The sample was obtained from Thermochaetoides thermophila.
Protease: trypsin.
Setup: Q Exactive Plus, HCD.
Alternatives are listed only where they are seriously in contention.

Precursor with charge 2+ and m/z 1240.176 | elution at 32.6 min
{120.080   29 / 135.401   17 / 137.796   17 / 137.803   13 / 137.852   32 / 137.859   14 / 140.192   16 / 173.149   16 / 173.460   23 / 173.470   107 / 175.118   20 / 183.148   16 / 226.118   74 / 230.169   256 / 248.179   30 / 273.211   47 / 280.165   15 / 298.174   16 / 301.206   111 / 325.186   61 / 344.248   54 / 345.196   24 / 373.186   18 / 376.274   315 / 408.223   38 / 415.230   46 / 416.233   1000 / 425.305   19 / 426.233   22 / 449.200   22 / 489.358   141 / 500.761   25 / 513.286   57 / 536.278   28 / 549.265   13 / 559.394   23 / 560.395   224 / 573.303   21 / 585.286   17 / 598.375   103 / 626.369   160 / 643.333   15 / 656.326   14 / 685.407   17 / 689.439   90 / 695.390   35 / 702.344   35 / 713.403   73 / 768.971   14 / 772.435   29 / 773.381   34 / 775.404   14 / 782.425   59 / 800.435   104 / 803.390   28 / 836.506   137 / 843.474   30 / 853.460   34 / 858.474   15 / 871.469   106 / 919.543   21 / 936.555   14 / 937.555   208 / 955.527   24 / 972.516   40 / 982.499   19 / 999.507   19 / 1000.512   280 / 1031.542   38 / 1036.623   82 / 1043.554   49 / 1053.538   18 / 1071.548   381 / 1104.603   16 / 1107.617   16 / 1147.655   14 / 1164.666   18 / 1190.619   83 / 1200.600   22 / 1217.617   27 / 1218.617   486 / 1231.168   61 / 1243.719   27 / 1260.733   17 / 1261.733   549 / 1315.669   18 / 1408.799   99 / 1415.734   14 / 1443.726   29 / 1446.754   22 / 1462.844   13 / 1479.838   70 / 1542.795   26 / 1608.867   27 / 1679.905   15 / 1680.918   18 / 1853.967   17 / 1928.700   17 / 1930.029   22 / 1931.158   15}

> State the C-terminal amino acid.
K, that is, lysine.

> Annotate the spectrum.
376.274	y(1)
489.358	y(2)
560.395	y(3)
689.439	y(4)
836.506	y(5)
937.555	y(6)
1036.623	y(7)
1261.733	y(9)
1408.799	y(10)
1479.838	y(11)
1608.867	y(12)
1679.905	y(13)
1853.967	y(15)
301.206	b(1)
416.233	b(2)
513.286	b(3)
626.369	b(4)
713.403	b(5)
800.435	b(6)
871.469	b(7)
1000.512	b(8)
1071.548	b(9)
1218.617	b(10)
1315.669	b(11)
1443.726	b(12)
1542.795	b(13)
919.543	y(6)-H2O
1147.655	y(8)-NH3
1243.719	y(9)-H2O
695.390	b(5)-H2O
782.425	b(6)-H2O
853.460	b(7)-H2O
982.499	b(8)-H2O
1053.538	b(9)-H2O
1200.600	b(10)-H2O
273.211	a(1)
598.375	a(4)
685.407	a(5)
772.435	a(6)
843.474	a(7)
972.516	a(8)
1043.554	a(9)
1190.619	a(10)
1415.734	a(12)
1231.168	p-H2O²⁺
226.118	internal-PQ
280.165	internal-PIS-H2O
298.174	internal-PIS
325.186	internal-PQV
373.186	internal-FPQ
426.233	internal-PQVT
449.200	internal-TFEA
573.303	internal-PQVTF
585.286	internal-PISSAE
702.344	internal-PQVTFE
120.080	immonium F
230.169	tag ion
1680.918	y(13) isotope

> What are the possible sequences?
[TMT6plex]-ADPISSAEAFPQVTFEAIK[TMT6plex] (very strong)

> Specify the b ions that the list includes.
b1, b2, b3, b4, b5, b6, b7, b8, b9, b10, b11, b12 and b13.

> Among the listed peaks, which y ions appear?
y1, y2, y3, y4, y5, y6, y7, y9, y10, y11, y12, y13 and y15.